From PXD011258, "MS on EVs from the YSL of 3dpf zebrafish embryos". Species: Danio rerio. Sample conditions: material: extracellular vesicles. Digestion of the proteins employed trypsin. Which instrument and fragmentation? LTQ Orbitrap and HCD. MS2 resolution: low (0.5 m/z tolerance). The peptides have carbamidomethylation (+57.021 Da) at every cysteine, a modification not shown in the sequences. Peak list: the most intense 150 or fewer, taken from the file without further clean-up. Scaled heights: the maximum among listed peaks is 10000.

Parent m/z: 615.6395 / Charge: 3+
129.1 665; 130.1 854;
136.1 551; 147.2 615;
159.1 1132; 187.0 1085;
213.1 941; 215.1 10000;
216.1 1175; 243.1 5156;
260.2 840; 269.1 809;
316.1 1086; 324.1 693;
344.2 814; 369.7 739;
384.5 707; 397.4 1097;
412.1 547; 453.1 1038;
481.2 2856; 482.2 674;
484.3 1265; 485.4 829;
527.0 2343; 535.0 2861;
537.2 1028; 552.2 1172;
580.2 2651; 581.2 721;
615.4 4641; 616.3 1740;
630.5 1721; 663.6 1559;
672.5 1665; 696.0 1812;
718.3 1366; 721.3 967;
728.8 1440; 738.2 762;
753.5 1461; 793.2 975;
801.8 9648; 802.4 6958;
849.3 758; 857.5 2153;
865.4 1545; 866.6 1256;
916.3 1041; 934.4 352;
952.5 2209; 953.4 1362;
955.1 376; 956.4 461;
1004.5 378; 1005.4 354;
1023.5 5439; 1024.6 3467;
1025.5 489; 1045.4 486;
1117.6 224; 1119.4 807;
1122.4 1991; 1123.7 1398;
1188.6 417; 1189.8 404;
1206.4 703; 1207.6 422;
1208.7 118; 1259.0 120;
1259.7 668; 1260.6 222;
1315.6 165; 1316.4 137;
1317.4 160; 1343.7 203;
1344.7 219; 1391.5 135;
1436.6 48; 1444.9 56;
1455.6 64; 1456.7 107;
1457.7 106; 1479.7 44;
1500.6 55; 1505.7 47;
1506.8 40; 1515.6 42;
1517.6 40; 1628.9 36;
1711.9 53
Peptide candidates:
* IEPN[+0.9840]MHVASFAYSHIK (probable, 95%)
PTMs: deamidation on N4
Precursor error: +2.1 ppm
Bonds covered: 14 of 15
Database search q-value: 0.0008
Observed mass: 1843.897 Da
Assignments:
129.1	y1-H2O
130.1	y1-NH3
136.1	imm Y
147.2	y1
215.1	a2
243.1	b2
260.2	y2
324.1	y5²⁺
397.4	y3
484.3	y4
535.0	y14³⁺
630.5	y11²⁺
672.5	b12-H2O²⁺
696.0	y12²⁺
718.3	y6
753.5	y13²⁺
801.8	y14²⁺
857.5	y15-H2O²⁺
865.4	y7
934.4	y8-H2O
952.5	y8
953.4	y8 isotope
1023.5	y9
1024.6	y9 isotope
1122.4	y10
1259.7	y11
1260.6	y11 isotope
1343.7	b12-H2O
1505.7	y13
1506.8	y13 isotope